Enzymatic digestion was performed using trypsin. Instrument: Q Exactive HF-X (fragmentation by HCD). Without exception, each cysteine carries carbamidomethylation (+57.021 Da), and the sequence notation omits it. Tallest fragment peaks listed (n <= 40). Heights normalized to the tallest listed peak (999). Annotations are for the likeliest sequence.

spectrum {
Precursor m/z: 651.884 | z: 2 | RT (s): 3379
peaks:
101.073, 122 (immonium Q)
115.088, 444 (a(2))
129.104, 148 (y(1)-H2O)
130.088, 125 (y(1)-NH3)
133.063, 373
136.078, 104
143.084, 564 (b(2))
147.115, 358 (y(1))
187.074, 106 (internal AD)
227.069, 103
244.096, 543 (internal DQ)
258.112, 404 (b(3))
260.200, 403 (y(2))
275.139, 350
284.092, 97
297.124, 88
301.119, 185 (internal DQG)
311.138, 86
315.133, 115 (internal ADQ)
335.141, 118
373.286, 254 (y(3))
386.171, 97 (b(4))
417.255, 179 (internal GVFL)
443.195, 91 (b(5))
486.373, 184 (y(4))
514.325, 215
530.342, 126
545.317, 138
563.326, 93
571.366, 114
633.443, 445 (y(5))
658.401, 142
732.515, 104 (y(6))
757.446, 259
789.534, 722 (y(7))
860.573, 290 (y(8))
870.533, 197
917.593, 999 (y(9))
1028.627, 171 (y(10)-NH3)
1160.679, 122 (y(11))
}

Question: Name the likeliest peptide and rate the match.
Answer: AADQGAGVFLIIK [near certain]

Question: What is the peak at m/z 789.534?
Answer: m/z 789.534 is assigned as y(7), that is, the last 7 residues (GVFLIIK), charge 1+.

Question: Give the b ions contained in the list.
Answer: b2, b3, b4 and b5.

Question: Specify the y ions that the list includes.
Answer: y1, y2, y3, y4, y5, y6, y7, y8, y9 and y11.